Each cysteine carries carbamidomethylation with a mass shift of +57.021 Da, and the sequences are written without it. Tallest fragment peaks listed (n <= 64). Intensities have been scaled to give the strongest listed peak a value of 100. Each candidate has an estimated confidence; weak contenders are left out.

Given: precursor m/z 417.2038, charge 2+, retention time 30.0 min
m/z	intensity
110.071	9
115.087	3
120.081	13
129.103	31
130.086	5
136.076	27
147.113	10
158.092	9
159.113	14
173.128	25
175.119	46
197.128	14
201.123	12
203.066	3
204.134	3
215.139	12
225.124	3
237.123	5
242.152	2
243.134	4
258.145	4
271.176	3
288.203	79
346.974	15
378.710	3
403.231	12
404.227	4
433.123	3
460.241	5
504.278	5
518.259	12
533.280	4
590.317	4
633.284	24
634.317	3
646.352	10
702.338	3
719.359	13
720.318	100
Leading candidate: ISDDDLR (medium, 65%) / LSDDDIR (very low, 35%)
I/L variants: identical fragment masses.
Peak identities (best match): [(158.09, "y1-NH3"), (173.13, "a2"), (175.12, "y1"), (201.12, "b2"), (203.07, "internal SD"), (271.18, "y2-NH3"), (288.20, "y2"), (403.23, "y3"), (433.12, "internal SDDD"), (518.26, "y4"), (633.28, "y5"), (720.32, "y6")]

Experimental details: Material from Solanum lycopersicum was analysed. Sample details: strain: Micro-Tom; material: stamens from 10 mm floral buds. Proteolytic enzyme: trypsin. Mass spectrometer used: Q Exactive.